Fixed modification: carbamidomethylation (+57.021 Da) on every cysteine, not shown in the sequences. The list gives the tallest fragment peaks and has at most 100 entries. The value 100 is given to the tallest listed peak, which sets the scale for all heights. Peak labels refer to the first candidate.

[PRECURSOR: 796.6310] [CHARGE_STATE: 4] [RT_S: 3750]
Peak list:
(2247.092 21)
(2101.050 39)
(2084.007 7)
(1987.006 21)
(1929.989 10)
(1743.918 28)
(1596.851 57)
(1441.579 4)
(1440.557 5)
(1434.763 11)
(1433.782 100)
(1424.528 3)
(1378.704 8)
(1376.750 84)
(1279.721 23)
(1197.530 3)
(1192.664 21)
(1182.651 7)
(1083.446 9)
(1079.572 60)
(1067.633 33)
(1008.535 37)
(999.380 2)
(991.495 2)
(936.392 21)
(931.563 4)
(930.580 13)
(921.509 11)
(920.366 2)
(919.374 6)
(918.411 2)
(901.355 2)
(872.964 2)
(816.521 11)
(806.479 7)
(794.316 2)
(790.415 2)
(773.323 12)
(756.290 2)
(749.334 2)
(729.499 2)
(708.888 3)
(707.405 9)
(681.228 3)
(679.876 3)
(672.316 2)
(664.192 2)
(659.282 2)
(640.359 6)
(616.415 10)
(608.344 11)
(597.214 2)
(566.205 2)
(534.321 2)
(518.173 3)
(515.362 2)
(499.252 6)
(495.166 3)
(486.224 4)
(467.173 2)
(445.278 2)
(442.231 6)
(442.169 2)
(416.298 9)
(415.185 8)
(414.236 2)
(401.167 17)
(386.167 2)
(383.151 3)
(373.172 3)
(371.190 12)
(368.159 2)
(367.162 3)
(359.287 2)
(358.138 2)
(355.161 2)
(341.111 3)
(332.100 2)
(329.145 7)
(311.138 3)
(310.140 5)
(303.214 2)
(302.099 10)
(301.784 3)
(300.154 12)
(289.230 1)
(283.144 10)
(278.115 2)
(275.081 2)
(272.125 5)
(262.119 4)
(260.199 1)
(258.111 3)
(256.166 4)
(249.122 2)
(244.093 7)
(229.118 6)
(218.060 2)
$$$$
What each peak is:
y2: 303.214
y3: 416.298
y4: 515.362
y5: 616.415
y6: 729.499
y7: 816.521
y8: 930.580
y9: 1067.633
y9²⁺: 534.321
y10: 1182.651
y11: 1279.721
y11²⁺: 640.359
y12: 1376.750
y13: 1433.782
y14: 1596.851
y15: 1743.918
y17: 1929.989
y18: 1987.006
y19: 2101.050
b3: 256.166
b4: 371.190
b5: 442.231
b6: 499.252
b7: 659.282
b8: 773.323
b9: 936.392
b10: 1083.446
y12-H2O²⁺: 679.876
y13-NH3²⁺: 708.888
y14-NH3²⁺: 790.415
y19-NH3: 2084.007
b8-NH3: 756.290
b9-NH3: 919.374
a5: 414.236
int. GC: 218.060
int. LD: 229.118
int. DAG: 244.093
int. FN: 262.119
int. CN: 275.081
int. NY: 278.115
int. YF-CO: 283.144
int. ALD: 300.154
int. PPD: 310.140
int. YF: 311.138
int. GCN: 332.100
int. NGGE: 358.138
int. GPPD: 367.162
int. FYG: 368.159
int. GCNY: 495.166
Putative peptide: AALDAGCNYFNGGEFYGPPDHNSLTVLKR (near certain)
Calculated monoisotopic mass: 3182.4880 Da
Mass error: +2.2 ppm
Bonds covered: 24 of 28
Source protein: NADP-dependent oxidoreductase domain-containing protein (SMACR_00351, A0A8S8ZF76)
Protein's organism: Sordaria macrospora
Probably mixed in: VDGEIASDVVYNAIK, charge 2, m/z 796.91; its peaks: y2 260.199, b3 272.125, b4 401.167, y4 445.278, y5 608.344, b7 672.316, y6 707.405, y7 806.479, y8 921.509, y9 1008.535, y10 1079.572, y11 1192.664

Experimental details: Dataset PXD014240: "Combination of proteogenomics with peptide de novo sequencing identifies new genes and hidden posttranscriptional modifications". Source species: Sordaria macrospora. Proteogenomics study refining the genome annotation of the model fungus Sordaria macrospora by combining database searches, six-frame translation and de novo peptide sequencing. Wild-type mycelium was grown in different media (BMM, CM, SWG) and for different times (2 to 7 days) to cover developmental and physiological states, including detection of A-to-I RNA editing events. Conditions of this sample: strain: R19027 (wild type); genotype: wild type; genome: PRJNA391581; material: mycelium; time: 7 days; medium: BMM liquid medium; method: trypsin digestion, pH 8. Digest: trypsin.